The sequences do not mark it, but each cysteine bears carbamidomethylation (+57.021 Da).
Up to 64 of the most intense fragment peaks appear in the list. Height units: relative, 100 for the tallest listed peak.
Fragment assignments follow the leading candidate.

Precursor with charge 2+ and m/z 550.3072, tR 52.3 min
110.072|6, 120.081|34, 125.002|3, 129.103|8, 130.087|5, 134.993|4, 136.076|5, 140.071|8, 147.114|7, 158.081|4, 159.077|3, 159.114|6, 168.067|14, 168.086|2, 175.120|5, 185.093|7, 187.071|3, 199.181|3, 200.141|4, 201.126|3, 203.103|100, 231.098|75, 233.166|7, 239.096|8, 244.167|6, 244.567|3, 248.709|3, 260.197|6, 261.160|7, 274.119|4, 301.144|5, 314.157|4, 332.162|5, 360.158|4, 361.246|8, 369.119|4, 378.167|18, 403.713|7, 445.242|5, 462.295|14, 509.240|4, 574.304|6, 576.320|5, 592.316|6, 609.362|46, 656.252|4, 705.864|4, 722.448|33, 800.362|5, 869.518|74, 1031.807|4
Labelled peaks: {"Imm-F": 120.081, "y1-H2O+": 129.103, "y1-NH3+": 130.087, "y1+": 147.114, "a2+": 203.103, "b2+": 231.098, "internal-FI-CO": 233.166, "y2+": 260.197, "internal-FI": 261.160, "b3-H2O+": 360.158, "y3+": 361.246, "b3+": 378.167, "y4+": 462.295, "y5+": 609.362, "y6+": 722.448, "y7+": 869.518}
Suggested sequence: TEFIFTTIK
How sure: 0.99
Next best: none close
PTMs: none
Theoretical neutral mass: 1098.5961 Da
Precursor mass error: +3.4 ppm
Explained intensity: 72%
Protein: Isoleucine--tRNA ligase, cytoplasmic (IARS1, P41252)
Organism: Homo sapiens
Observed mass: 1098.600 Da
Stretches of unproven order: T1-E2

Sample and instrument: Sample organism: Homo sapiens. Method used for fragmentation: HCD.